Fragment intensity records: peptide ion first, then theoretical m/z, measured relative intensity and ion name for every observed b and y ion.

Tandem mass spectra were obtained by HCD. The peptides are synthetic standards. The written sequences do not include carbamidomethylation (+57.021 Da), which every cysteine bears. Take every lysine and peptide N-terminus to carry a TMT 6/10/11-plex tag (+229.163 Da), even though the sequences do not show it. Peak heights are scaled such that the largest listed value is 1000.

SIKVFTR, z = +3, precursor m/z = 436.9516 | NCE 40
175.119 = 1000 = y1, 276.167 = 100 = y2, 317.202 = 270 = b1, 394.276 = 930 = b3++, 423.235 = 130 = y3, 440.284 = 90 = y5++, 443.810 = 570 = b4++, 496.826 = 90 = y6++, 517.344 = 230 = b5++, 522.303 = 160 = y4,
879.561 = 60 = y5

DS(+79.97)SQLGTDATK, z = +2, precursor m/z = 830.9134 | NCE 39
345.197 = 770 = b1, 376.276 = 870 = y1, 477.323 = 310 = y2, 512.195 = 100 = b2, 548.361 = 1000 = y3, 663.387 = 210 = y4, 727.286 = 120 = b4, 764.435 = 160 = y5, 821.457 = 450 = y6, 934.541 = 210 = y7,
1149.631 = 90 = y9

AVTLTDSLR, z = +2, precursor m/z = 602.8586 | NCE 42
175.119 = 820 = y1, 288.203 = 80 = y2, 301.207 = 570 = b1, 375.235 = 1000 = y3, 400.276 = 360 = b2, 490.262 = 60 = y4, 501.323 = 490 = b3, 591.310 = 40 = y5, 614.407 = 240 = b4, 704.394 = 50 = y6,
715.455 = 70 = b5, 805.441 = 90 = y7, 830.482 = 310 = b6, 904.510 = 80 = y8, 917.514 = 80 = b7

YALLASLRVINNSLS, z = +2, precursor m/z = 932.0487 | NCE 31
219.134 = 40 = y2, 393.234 = 840 = b1, 420.209 = 30 = y4, 464.271 = 840 = b2, 534.252 = 90 = y5, 559.350 = 210 = b8++, 577.355 = 860 = b3, 608.884 = 110 = b9++, 647.336 = 30 = y6, 665.426 = 100 = b10++,
690.439 = 610 = b4, 722.448 = 190 = b11++, 761.476 = 370 = b5, 779.469 = 290 = b12++, 822.985 = 840 = b13++, 848.508 = 140 = b6, 879.527 = 1000 = b14++, 902.505 = 120 = y8, 961.592 = 40 = b7, 1015.589 = 80 = y9,
1102.621 = 220 = y10, 1117.693 = 30 = b8, 1173.659 = 310 = y11, 1216.761 = 30 = b9, 1286.743 = 210 = y12, 1329.846 = 80 = b10, 1399.827 = 120 = y13, 1470.864 = 170 = y14

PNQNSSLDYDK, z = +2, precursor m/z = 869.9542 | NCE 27
376.276 = 1000 = y1, 441.266 = 33 = b2, 491.303 = 67 = y2, 569.324 = 67 = b3, 654.366 = 533 = y3, 683.367 = 100 = b4, 769.393 = 67 = y4, 770.399 = 100 = b5, 857.431 = 33 = b6, 882.477 = 33 = y5,
969.509 = 67 = y6, 970.516 = 67 = b7, 1085.542 = 433 = b8, 1170.584 = 67 = y8, 1363.633 = 333 = b10

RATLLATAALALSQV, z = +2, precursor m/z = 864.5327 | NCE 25
246.145 = 120 = y2, 333.177 = 170 = y3, 386.271 = 20 = b1, 446.261 = 50 = y4, 517.298 = 70 = y5, 549.845 = 160 = b9++, 606.387 = 350 = b10++, 630.382 = 30 = y6, 641.906 = 1000 = b11++, 698.448 = 680 = b12++,
741.964 = 510 = b13++, 784.524 = 40 = b5, 805.993 = 650 = b14++, 1027.646 = 50 = b8, 1098.683 = 70 = b9, 1211.767 = 130 = b10, 1282.804 = 160 = b11, 1395.889 = 170 = b12, 1482.921 = 110 = b13

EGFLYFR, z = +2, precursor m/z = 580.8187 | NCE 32
175.119 = 875 = y1, 359.213 = 250 = b1, 563.303 = 500 = b3, 676.387 = 1000 = b4, 802.425 = 500 = y6, 839.450 = 1000 = b5, 986.518 = 375 = b6